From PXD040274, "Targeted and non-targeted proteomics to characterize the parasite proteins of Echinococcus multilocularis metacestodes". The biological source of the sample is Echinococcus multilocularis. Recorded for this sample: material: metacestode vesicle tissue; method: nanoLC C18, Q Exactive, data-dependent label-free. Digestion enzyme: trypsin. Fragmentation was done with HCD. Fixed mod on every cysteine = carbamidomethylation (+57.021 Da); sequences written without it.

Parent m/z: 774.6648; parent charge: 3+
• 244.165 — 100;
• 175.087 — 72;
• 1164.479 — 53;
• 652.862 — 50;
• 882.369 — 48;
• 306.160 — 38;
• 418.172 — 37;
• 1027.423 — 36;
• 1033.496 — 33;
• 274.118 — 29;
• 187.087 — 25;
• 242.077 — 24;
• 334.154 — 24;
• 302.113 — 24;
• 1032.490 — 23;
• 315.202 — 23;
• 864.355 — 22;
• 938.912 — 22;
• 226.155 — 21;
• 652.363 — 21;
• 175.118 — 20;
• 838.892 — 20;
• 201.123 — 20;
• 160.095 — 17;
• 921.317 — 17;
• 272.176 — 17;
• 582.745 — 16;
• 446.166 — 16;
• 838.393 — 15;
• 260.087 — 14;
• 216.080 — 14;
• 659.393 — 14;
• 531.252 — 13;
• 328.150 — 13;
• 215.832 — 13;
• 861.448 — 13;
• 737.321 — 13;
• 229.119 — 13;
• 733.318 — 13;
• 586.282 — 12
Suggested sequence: GSDWLGDQDAIHYMCEEAPK
Match probability: 90%
Runners-up: nothing close
Modified residues: only the fixed ones
Intensity explained: 43%
Cleavages seen: 9 of 19
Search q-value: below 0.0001
Observed mass: 2320.973 Da
Residues the ladder does not order: G1-D3, G6-I11, C15-E17, P19-K20
Marked peaks:
  226.16 y2-H2O+
  242.08 b3-H2O+
  244.17 y2+
  260.09 b3+
  315.20 y3+
  418.17 a4+
  446.17 b4+
  582.75 y9++
  733.32 y6+
  864.36 y7+
  882.37 y15++
  938.91 y16++
  1027.42 y8+
  1164.48 y9+